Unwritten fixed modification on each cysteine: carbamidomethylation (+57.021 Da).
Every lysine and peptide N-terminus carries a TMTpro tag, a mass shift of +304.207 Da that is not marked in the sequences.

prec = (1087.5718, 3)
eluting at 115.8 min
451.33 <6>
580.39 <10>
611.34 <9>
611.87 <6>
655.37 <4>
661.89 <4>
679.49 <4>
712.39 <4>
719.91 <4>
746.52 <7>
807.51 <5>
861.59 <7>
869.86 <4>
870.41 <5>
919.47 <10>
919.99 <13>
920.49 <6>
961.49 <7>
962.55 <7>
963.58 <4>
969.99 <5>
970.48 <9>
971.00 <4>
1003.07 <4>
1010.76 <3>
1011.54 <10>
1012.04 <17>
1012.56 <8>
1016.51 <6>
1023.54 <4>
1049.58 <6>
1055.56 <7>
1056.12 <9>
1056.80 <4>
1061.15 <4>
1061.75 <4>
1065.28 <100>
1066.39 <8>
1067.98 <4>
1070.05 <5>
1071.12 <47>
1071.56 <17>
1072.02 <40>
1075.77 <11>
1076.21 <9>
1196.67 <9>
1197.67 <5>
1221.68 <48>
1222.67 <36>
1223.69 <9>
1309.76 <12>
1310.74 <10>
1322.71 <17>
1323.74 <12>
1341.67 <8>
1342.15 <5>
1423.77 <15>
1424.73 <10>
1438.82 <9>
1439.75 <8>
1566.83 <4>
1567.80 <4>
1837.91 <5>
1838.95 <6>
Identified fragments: 451.33: y1 | 580.39: y2 | 679.49: y3 | 807.51: y4 | 1023.54: y6 | 1221.68: y8 | 611.34: y8 2+ | 1322.71: y9 | 661.89: y9 2+ | 1423.77: y10 | 712.39: y10 2+ | 746.52: b4 | 861.59: b5 | 1049.58: b7 | 1196.67: b8 | 1309.76: b9 | 1438.82: b10 | 1566.83: b11 | 1837.91: b14 | 970.48: b15 2+ | 1341.67: b22 2+ | 1011.54: b16-H2O 2+ | 919.47: b14 2+ or y5-NH3 | 1197.67: b8 isotope | 1222.67: y8 isotope | 1310.74: b9 isotope | 1323.74: y9 isotope | 1424.73: y10 isotope | 1439.75: b10 isotope | 1567.80: b11 isotope | 1838.95: b14 isotope
Assignment: LQSLDTSFLEQGDVTTPTSEQVEK
Posterior probability: 99%
Close rivals: none
Formula: C129[13C]14H232N30[15N]4O51
Error: -0.6 ppm
Share of listed intensity explained: 45%
Cleavages seen: 15 of 23
Source protein: Mevalonate kinase (MVK, Q03426)
Measured neutral mass: 3259.694 Da
Stretches of unproven order: L1-L4, T6-S7, G12-V14, P17-T18, S19-E20

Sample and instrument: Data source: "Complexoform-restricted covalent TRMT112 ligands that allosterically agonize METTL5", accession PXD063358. The sample originates from Homo sapiens. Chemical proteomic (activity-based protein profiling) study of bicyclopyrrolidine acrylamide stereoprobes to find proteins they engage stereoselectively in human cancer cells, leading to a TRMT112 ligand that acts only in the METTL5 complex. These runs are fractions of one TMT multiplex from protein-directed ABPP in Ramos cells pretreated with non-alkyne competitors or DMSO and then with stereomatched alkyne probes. Conditions of this sample: strain: Ramos; material: cells; extract: streptavidin enrichment of probe-labelled proteins (protein-directed ABPP); method: TMT multiplex, MS3, Orbitrap; multiplexed conditions: DMSO or competitors FWG-1A, FWG-1B, FWG-2A, FWG-2B (50 µM, 3 h) followed by alkyne probes FWG-3A, FWG-3B, FWG-4A, FWG-4B (10 µM, 1 h); fraction: 06. Proteolysis was carried out with trypsin. Fragment ions were generated by CID. Fragment m/z values are accurate only to about 0.5.